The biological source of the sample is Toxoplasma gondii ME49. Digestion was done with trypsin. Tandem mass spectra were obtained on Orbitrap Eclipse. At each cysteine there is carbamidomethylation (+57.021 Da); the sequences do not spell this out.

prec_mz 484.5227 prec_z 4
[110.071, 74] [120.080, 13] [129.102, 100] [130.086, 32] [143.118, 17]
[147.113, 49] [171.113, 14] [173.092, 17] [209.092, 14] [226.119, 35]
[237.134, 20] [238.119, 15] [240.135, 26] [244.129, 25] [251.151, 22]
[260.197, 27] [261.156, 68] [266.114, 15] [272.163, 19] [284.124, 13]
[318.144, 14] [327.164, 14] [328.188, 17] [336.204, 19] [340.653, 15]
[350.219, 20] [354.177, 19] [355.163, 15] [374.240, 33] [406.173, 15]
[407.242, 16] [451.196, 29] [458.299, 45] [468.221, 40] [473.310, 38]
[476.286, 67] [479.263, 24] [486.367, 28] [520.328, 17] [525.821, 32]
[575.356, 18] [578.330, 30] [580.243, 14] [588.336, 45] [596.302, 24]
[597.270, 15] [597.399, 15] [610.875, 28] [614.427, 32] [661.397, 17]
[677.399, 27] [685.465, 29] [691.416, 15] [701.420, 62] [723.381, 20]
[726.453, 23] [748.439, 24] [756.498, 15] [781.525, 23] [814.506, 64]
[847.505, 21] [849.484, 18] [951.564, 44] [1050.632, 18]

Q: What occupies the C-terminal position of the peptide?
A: Residue: lysine (K).

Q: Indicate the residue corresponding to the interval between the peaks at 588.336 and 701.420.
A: The two peaks differ by 113.084; this matches leucine or isoleucine (L/I), residue mass 113.084.

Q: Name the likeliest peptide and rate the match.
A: {"QKNNETAVVHLLDVLNK": "high"}

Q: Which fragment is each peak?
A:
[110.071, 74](imm(H)) [120.080, 13](b2-H2O(2+)) [129.102, 100](y1-H2O) [130.086, 32](y1-NH3) [143.118, 17](int(AV-CO))
[147.113, 49](y1) [171.113, 14](int(AV)) [173.092, 17](int(TA)) [209.092, 14](?) [226.119, 35](?)
[237.134, 20](int(VH)) [238.119, 15](?) [240.135, 26](b2-NH3) [244.129, 25](y2-NH3) [251.151, 22](int(HL))
[260.197, 27](?) [261.156, 68](y2) [266.114, 15](?) [272.163, 19](int(TAV)) [284.124, 13](?)
[318.144, 14](?) [327.164, 14](?) [328.188, 17](int(LDV)) [336.204, 19](int(VVH)) [340.653, 15](?)
[350.219, 20](int(VHL)) [354.177, 19](b3-NH3) [355.163, 15](?) [374.240, 33](y3) [406.173, 15](?)
[407.242, 16](int(AVVH)) [451.196, 29](?) [458.299, 45](?) [468.221, 40](b4-NH3) [473.310, 38](y4)
[476.286, 67](y8(2+)) [479.263, 24](int(HLLD)) [486.367, 28](?) [520.328, 17](?) [525.821, 32](y9(2+))
[575.356, 18](y10(2+)) [578.330, 30](?) [580.243, 14](?) [588.336, 45](y5) [596.302, 24](?)
[597.270, 15](b5-NH3) [597.399, 15](?) [610.875, 28](y11(2+)) [614.427, 32](?) [661.397, 17](y12(2+))
[677.399, 27](?) [685.465, 29](?) [691.416, 15](?) [701.420, 62](y6) [723.381, 20](b13-NH3(2+))
[726.453, 23](?) [748.439, 24](?) [756.498, 15](?) [781.525, 23](?) [814.506, 64](y7)
[847.505, 21](?) [849.484, 18](?) [951.564, 44](y8) [1050.632, 18](y9)

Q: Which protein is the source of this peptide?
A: Anonymous antigen-1, putative (TGME49_312630, S8ERI9), residues 1139 to 1155.